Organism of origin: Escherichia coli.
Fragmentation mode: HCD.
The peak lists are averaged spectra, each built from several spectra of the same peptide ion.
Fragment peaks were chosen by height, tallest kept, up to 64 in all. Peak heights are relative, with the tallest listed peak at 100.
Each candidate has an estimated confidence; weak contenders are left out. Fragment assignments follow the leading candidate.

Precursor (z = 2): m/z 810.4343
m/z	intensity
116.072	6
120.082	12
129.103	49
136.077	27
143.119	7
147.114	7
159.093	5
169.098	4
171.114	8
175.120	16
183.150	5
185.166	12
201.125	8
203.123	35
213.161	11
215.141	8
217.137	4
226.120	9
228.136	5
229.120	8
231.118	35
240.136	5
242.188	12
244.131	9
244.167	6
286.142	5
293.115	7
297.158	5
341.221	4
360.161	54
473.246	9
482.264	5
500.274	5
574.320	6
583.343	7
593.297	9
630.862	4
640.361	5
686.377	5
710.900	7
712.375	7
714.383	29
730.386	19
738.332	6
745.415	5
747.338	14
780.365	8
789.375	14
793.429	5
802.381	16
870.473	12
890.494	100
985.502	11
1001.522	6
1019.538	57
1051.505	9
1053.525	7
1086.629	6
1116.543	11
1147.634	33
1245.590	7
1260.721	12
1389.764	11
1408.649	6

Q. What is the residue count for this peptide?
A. It contains 13 residues.

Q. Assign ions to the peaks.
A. 120.082 is immonium F, 159.093 is immonium W, 175.120 is y1, 201.125 is internal VE-CO, 203.123 is a2, 215.141 is internal TL, 229.120 is internal VE, 231.118 is b2, 242.188 is internal LK, 360.161 is b3, 473.246 is b4, 500.274 is internal ELKE, 574.320 is y9++, 630.862 is y10++, 686.377 is y11-H2O++, 712.375 is b6-H2O, 714.383 is b12-H2O++, 730.386 is b6, 890.494 is y7, 1001.522 is y8-H2O, 1019.538 is y8, 1147.634 is y9, 1260.721 is y10, 1389.764 is y11

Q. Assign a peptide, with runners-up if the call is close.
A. MVELKEPFATLWR
Match probability: 99%
Alternative assignments: none close

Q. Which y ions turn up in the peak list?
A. y1, y7, y8, y9, y10 and y11.

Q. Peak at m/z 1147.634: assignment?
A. m/z: 1147.634 | Ion: y9 | Description: the last 9 residues (KEPFATLWR), charge 1+